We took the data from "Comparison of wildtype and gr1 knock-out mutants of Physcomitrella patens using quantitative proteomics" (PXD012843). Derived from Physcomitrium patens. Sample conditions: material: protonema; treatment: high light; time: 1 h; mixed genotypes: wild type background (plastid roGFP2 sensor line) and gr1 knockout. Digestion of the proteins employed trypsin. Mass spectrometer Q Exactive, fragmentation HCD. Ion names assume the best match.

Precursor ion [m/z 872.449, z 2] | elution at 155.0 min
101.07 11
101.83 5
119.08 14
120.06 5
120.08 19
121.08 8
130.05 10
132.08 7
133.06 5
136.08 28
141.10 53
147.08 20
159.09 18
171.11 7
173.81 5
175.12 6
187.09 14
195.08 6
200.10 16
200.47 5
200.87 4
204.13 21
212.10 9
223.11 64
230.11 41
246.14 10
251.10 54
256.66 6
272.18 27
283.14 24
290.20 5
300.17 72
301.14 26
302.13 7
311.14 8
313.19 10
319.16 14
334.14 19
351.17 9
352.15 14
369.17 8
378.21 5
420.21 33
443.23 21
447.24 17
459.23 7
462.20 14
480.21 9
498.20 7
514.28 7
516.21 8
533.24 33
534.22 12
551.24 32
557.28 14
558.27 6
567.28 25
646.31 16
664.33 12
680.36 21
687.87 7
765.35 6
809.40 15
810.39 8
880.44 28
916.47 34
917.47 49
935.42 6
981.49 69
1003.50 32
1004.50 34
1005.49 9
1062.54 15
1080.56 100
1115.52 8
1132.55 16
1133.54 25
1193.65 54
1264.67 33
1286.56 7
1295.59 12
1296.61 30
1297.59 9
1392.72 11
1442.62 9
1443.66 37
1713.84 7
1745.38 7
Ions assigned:
- y2 +GK, 204.13
- y3 +D, 319.16
- y4 +T, 420.21
- y5 +F, 567.28
- y6 +I, 680.36
- y7 +E, 809.40
- y8 +A, 880.44
- y9 +T, 981.49
- y10 +V, 1080.56
- y11 +I, 1193.65
- y12 +A, 1264.67
- b2 +SY, 251.10
- b3 +T, 352.15
- b4 +Q, 480.21
- b5 +A, 551.24
- b6 +I, 664.33
- y3-NH3, 302.13
- y10-H2O, 1062.54
- y13-H2O 2+, 687.87
- b3-H2O, 334.14
- b4-H2O, 462.20
- b5-H2O, 533.24
- b5-NH3, 534.22
- b6-H2O, 646.31
- b9-H2O, 917.47
- a2, 223.11
- int QA, 200.10
- int TQ-H2O, 212.10
- int TQ, 230.11
- int QAI, 313.19
- Q immonium, 101.07
- F immonium, 120.08
- Y immonium, 136.08
Assignment: SYTQAIVTAEIFTDGK, probability 99%
Mods: none | Formula: C78H122N18O27 | Share of listed intensity explained: 54% | Cleavages seen: 13 of 15 | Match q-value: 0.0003 | Measured neutral mass: 1742.883 Da | Residues the ladder does not order: S1-Y2, G15-K16
Likely interfering peptide: LWFYESPVYNPNGR (2+, m/z 871.42): y1 175.12, b2 300.17, y4 443.23, b3 447.24, y5 557.28, y8 916.47, y9 1003.50, y11 1295.59